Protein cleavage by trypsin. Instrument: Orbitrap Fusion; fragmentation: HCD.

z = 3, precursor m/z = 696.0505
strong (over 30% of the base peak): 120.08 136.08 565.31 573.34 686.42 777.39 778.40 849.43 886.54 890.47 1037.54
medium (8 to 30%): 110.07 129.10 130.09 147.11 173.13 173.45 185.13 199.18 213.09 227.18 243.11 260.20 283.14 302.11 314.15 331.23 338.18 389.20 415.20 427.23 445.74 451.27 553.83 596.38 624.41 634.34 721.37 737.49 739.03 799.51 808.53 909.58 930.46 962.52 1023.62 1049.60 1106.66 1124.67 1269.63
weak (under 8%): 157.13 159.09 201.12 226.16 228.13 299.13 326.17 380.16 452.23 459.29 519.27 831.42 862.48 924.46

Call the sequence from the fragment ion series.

The precursor m/z of 696.0505 at charge 3+ translates to a neutral mass of 2085.130 Da.

y-ion series, C-terminus onward, starting at 19.018 (water plus a proton):
y1 147.11: +128.09 = K
y2 260.20: +113.09 = L/I
y3 331.23: +71.03 = A
y4 459.29: +128.06 = Q
y5 573.34: +114.05 = N
y6 686.42: +113.08 = L/I
y7 799.51: +113.09 = L/I
y8 886.54: +87.03 = S
y9 1049.60: +163.06 = Y
Gap between the last y ion and the whole peptide (MH+): 1036.54 = a stretch that the mass alone does not identify

b series, reading in from the N-terminus, initial value a proton (1.007):
b2 201.12: +200.11 = maybe L/I + S, or T + V; order not shown
b3 338.18: +137.06 = H
b4 451.27: +113.09 = L/I
b5 565.31: +114.04 = N
b7 777.39: +212.08 = maybe D + P; order not shown
b8 890.47: +113.08 = L/I
b9 1037.54: +147.07 = F

These singly charged ions give only part of the sequence: (200.11 Da)HLN(212.08 Da)LFYSLLNQALK. L = Leu or Ile.

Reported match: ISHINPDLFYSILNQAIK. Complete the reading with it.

200.11 Da is IS, whose residues add up to 200.116.
212.08 Da is PD, whose residues add up to 212.080.
Calculated mass 2085.126 Da; observed 2085.130 Da.

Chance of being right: 0.99
Identified fragments: {"110.07": "imm. H", "120.08": "imm. F", "129.10": "y1-18", "130.09": "y1-17", "136.08": "imm. Y", "147.11": "y1", "157.13": "int. AI-28", "173.13": "a2", "185.13": "int. AI", "199.18": "int. IL-28", "201.12": "b2", "213.09": "int. PD", "227.18": "int. IL", "228.13": "int. IN", "243.11": "int. NQ", "260.20": "y2", "314.15": "int. NQA", "326.17": "int. PDL", "331.23": "y3", "338.18": "b3", "389.20": "b7^2+", "427.23": "int. LNQA", "445.74": "b8^2+", "451.27": "b4", "452.23": "int. SHIN", "459.29": "y4", "519.27": "b9^2+", "565.31": "b5", "573.34": "y5", "686.42": "y6", "777.39": "b7", "799.51": "y7", "862.48": "a8", "886.54": "y8", "890.47": "b8", "1037.54": "b9", "1049.60": "y9", "1269.63": "b11-18"}